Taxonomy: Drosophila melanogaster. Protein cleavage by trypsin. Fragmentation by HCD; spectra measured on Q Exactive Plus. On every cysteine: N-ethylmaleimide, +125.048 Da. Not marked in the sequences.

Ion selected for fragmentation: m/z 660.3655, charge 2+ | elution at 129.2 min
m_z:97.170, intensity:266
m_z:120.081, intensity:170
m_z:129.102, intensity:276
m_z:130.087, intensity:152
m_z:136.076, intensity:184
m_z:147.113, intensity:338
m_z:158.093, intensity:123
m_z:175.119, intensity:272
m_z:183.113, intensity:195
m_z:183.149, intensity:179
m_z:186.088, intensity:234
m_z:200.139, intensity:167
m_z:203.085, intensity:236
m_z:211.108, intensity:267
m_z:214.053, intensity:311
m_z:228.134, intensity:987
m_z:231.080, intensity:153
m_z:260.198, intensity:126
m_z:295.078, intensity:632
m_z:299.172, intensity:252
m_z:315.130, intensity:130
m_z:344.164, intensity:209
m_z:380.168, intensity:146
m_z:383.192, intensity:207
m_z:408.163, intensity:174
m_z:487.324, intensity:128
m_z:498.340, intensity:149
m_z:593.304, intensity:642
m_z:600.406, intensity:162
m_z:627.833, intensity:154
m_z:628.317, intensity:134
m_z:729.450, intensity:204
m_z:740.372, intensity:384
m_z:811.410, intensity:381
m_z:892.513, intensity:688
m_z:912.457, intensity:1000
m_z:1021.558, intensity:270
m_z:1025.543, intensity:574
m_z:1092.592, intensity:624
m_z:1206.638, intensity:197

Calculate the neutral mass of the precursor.
By the relation M = (m/z − 1.00728) × 2, M is 1318.716 Da.

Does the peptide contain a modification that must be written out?
None.

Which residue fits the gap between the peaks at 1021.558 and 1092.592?
With a residue mass of 71.037, alanine (A) matches the gap of 71.034.

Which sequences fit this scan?
* INAEYEIQVIK: 99%

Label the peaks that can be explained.
147.113: y1 | 260.198: y2 | 487.324: y4 | 600.406: y5 | 729.450: y6 | 892.513: y7 | 1021.558: y8 | 1092.592: y9 | 1206.638: y10 | 228.134: b2 | 299.172: b3 | 129.102: y1-H2O | 130.087: y1-NH3 | 211.108: b2-NH3 | 200.139: a2 | 315.130: NAE internal | 136.076: Y immonium
Probably mixed in: M[Oxidation]M[Oxidation]ITAFPSSFR (2+), giving 175.119: y1 | 295.078: b2 | 408.163: b3 | 593.304: y5 | 740.372: y6 | 811.410: y7 | 912.457: y8 | 1025.543: y9